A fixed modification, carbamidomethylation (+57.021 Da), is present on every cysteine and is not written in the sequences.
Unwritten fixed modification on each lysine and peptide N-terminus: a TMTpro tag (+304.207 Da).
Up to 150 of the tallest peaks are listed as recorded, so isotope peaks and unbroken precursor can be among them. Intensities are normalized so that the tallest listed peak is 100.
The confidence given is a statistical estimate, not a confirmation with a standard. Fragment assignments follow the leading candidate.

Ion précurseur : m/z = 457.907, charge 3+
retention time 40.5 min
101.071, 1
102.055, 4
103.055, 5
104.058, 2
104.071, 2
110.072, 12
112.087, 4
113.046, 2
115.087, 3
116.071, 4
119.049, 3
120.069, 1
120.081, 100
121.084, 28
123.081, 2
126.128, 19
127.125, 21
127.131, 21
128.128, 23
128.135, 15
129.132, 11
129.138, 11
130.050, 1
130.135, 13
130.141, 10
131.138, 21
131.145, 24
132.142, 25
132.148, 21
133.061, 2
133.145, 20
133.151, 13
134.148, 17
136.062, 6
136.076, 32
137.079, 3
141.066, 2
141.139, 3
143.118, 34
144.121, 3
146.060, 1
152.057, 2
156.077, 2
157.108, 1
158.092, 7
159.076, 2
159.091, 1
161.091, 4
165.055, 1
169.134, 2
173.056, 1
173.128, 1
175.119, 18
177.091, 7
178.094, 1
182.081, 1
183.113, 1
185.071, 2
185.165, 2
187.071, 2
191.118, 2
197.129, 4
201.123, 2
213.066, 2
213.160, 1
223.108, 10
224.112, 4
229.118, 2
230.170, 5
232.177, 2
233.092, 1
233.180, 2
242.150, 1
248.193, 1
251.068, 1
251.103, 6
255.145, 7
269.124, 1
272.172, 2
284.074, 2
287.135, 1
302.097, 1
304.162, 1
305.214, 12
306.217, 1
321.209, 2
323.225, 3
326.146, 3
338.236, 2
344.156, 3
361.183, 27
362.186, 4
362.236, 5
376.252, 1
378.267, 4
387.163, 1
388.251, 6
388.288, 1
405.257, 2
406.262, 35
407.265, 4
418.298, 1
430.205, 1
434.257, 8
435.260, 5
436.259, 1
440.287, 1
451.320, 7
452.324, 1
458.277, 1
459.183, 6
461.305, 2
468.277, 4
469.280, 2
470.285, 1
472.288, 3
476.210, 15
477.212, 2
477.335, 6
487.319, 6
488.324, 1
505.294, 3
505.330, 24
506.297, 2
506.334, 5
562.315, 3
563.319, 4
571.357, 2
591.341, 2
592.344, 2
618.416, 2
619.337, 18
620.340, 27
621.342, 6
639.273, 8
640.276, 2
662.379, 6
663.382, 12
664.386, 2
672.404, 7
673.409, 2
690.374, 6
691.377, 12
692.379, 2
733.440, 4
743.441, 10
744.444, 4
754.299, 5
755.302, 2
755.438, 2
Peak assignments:
175.12: y1
304.16: y2
361.18: y3
476.21: y4
639.27: y5
754.30: y6
406.26: b1
505.33: b2
618.42: b3
733.44: b4
157.11: y1-18
158.09: y1-17
287.14: y2-17
344.16: y3-17
487.32: b2-18
378.27: a1
477.34: a2
302.10: int(N[Deamidated]GE)
102.06: immonium E
112.09: immonium R-17
136.08: immonium Y
305.21: cleaved tag
126.13: reporter
127.13: reporter
127.13: reporter
128.13: reporter
128.14: reporter
129.13: reporter
129.14: reporter
130.14: reporter
130.14: reporter
131.14: reporter
131.15: reporter
132.14: reporter
132.15: reporter
133.15: reporter
133.15: reporter
134.15: reporter
137.08: immonium Y isotope
306.22: cleaved tag isotope
362.19: y3 isotope
407.27: b1 isotope
477.21: y4 isotope
488.32: b2-18 isotope
506.33: b2 isotope
640.28: y5 isotope
755.30: y6 isotope
Proposed sequence: TVIDYN[Deamidated]GER, probability 99%
Backbone bonds with an ion: 8 of 8; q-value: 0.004; Protein: Protein disulfide-isomerase (P4HB, P07237); Position in protein: 453-461; Measured neutral mass: 1370.699 Da; Stretches of unproven order: none

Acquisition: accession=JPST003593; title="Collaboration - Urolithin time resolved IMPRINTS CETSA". Sample: Homo sapiens. Experimental condition: strain: HEK293; material: cells; fraction: 2. Peptides were produced with trypsin as the protease. The instrument was Q Exactive, and the fragmentation method was HCD.